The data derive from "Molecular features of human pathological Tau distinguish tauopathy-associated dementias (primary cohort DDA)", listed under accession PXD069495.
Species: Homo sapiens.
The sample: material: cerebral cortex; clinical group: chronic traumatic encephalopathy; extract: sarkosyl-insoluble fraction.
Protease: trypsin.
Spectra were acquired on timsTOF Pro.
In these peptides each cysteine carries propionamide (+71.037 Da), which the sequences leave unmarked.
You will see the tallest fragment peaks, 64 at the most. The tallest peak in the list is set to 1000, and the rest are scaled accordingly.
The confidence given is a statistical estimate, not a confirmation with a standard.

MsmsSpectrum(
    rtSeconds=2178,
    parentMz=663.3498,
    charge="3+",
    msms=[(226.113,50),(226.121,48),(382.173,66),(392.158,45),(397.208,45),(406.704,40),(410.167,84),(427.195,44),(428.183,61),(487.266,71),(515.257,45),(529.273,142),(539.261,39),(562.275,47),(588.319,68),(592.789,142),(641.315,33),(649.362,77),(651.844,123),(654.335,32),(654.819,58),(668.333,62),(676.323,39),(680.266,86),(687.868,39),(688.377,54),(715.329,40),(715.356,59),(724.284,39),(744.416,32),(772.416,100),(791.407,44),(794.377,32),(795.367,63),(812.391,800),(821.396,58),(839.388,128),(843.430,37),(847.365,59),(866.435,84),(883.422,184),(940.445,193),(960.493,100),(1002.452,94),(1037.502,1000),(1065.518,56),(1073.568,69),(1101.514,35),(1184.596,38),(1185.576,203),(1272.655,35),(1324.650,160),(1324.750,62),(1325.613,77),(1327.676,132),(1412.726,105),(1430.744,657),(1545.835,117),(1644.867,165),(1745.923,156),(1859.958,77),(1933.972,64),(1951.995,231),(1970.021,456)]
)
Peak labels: b4-H2O 427.195; b4-NH3 428.183; y5 588.319; y11^2 651.844; b7-H2O 668.333; y6 744.416; y14^2 772.416; y8 960.493; y9 1073.568; y10-NH3 1184.596; y13-H2O 1412.726; y13 1430.744; y15 1644.867; y16 1745.923; y17 1859.958
Proposed peptide: QNTTLGATQLSERPACVK (very strong)
Modified residues: only the fixed ones
Theoretical neutral mass: 1987.0157 Da
Bond coverage: 10 of 17
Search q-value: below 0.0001
Observed mass: 1987.028 Da